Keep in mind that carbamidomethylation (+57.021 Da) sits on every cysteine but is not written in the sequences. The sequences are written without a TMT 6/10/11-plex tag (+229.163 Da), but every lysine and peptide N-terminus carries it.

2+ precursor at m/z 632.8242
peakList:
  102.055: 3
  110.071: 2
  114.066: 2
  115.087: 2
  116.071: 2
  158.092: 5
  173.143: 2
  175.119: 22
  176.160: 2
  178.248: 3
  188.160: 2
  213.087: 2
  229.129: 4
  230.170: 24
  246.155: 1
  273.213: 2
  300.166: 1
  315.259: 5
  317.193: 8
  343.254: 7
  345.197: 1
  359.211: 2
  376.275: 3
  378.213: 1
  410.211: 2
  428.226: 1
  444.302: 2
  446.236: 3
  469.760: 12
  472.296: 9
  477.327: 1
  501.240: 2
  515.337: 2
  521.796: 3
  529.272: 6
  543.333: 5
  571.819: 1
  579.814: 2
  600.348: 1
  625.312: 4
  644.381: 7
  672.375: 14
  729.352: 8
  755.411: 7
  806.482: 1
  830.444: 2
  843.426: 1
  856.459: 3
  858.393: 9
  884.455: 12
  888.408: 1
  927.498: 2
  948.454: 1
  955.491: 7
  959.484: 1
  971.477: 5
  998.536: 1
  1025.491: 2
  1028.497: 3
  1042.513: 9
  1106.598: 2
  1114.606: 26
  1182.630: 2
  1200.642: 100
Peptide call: LEAEM[Oxidation]EAAR, secure
Chemical formula: C49[13C]4H90N13[15N]O19S
Theoretical neutral mass: 1263.6332 Da
Error: +0.5 ppm
Bonds covered: 8 of 8
Neutral mass: 1263.634 Da
Interpreted peaks: immonium E at 102.055 | y1-NH3 at 158.092 | y1 at 175.119 | y2-NH3 at 229.129 | intact tag at 230.170 | y2 at 246.155 | y3-NH3 at 300.166 | a1 at 315.259 | y3 at 317.193 | b1 at 343.254 | y4-H2O at 428.226 | a2 at 444.302 | y4 at 446.236 | b2 at 472.296 | a3 at 515.337 | y5-CH4SO at 529.272 | b3 at 543.333 | a4 at 644.381 | b4 at 672.375 | y7-CH4SO at 729.352 | b5-CH4SO at 755.411 | y8-CH4SO at 858.393 | b6-CH4SO at 884.455 | b6 at 948.454 | b7-CH4SO at 955.491

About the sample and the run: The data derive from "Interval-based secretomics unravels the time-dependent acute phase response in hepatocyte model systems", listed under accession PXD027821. Sample: Homo sapiens. Sample conditions: material: secretome (cell culture supernatant). Cleavage enzyme: trypsin. What were the spectra measured on? Q Exactive.